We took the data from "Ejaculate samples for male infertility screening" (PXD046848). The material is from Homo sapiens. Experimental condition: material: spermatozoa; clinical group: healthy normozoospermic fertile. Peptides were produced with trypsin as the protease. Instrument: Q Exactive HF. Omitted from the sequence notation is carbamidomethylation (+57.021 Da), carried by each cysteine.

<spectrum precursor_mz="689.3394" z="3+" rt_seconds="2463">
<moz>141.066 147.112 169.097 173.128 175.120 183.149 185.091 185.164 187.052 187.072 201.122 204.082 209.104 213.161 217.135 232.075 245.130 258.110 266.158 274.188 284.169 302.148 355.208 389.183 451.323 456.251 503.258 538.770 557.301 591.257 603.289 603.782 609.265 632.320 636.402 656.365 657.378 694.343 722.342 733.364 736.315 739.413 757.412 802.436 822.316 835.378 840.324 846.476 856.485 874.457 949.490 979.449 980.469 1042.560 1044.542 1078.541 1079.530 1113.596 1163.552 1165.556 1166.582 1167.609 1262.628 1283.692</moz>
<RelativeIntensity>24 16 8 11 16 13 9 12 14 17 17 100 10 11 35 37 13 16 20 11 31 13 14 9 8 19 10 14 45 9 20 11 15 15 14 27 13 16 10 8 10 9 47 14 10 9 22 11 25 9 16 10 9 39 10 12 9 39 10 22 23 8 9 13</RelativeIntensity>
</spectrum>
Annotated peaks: 147.112 y1 | 284.169 y2 | 355.208 y3 | 456.251 y4 | 557.301 y5 | 656.365 y6 | 757.412 y7 | 856.485 y8 | 1042.560 y10 | 1113.596 y11 | 1283.692 y13 | 232.075 b2 | 840.324 b8 | 266.158 y2-H2O | 739.413 y7-H2O | 822.316 b8-H2O | 204.082 a2 | 169.097 AP internal | 173.128 VT-CO internal | 187.072 GE internal | 201.122 VT internal | 209.104 AH internal | 258.110 AGE internal | 302.148 PFG internal | 389.183 PFGS internal | 609.265 PFGSYG internal
Proposed peptides:
#1 CAPFGSYGIAGEVTVTTAHK (99%)
Mods: only the fixed ones
Formula: C91H140N24O29S
Monoisotopic mass: 2064.9939 Da
Precursor error: +1.2 ppm
Matched intensity: 56%
Neutral mass: 2064.996 Da